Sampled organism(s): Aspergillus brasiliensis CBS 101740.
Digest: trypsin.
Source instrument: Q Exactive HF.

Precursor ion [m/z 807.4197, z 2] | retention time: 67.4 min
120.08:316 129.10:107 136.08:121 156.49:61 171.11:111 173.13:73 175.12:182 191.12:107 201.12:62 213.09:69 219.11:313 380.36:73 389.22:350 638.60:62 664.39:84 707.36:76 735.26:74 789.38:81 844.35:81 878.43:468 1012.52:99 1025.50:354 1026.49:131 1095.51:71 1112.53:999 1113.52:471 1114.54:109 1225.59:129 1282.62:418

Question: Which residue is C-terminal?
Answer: R = arginine.

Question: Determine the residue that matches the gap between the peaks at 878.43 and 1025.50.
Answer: The interval measures 147.07 and matches phenylalanine (F), residue mass 147.07.

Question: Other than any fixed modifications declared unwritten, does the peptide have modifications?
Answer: No modification to report.

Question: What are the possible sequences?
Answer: FAIGISFGNSSSSIAR
Estimated probability: 0.99

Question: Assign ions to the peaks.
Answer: {"y1": 175.12, "y7": 707.36, "y9": 878.43, "y10": 1025.50, "y11": 1112.53, "y12": 1225.59, "y13": 1282.62, "b2": 219.11, "b4": 389.22, "y11-NH3": 1095.51, "a2": 191.12, "internal IG": 171.11, "internal IS-CO": 173.13, "internal IS": 201.12, "imm(F)": 120.08}

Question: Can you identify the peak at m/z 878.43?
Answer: Ion: y9. m/z: 878.43. Corresponds to the last 9 residues (GNSSSSIAR), charge 1+.

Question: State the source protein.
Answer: Uncharacterized protein (ASPBRDRAFT_123590, A0A1L9ULY6), residues 12 to 27.

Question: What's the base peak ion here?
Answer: Identity of m/z 1112.53: y11 - the last 11 residues (SFGNSSSSIAR), charge 1+.

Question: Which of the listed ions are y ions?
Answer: y1, y7, y9, y10, y11, y12 and y13.